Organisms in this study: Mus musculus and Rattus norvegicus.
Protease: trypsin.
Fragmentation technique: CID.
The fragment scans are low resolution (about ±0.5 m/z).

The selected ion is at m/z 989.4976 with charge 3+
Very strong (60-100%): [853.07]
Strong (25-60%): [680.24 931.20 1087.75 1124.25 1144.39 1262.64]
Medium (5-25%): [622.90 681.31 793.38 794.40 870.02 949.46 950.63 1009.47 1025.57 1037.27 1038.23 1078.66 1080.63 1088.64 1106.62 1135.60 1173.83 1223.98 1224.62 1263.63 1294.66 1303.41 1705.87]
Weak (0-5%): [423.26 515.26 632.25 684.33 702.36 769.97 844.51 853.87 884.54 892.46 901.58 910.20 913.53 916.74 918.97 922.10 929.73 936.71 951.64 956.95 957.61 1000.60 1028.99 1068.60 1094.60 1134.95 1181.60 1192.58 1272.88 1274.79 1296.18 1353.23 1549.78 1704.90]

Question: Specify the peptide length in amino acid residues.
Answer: Residue count: 29.

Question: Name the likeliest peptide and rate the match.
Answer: DFVGTTVSSVLRPGGDVSGWGVLPC[Carbamidomethyl]PVAH (confidence 0.99)

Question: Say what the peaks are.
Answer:
423.26 y4
680.24 y6
793.38 y7
892.46 y8
949.46 y9
1135.60 y10
1704.90 y17
853.07 y17^2
931.20 y18^2
1037.27 y20^2
1080.63 y21^2
1124.25 y22^2
1173.83 y23^2
1274.79 y25^2
1303.41 y26^2
1106.62 b11
1262.64 b12
1009.47 b20^2
1087.75 b22^2
1144.39 b23^2
702.36 b7-18
681.31 y6 iso1
794.40 y7 iso1
950.63 y9 iso1
1263.63 b12 iso1
1705.87 y17 iso1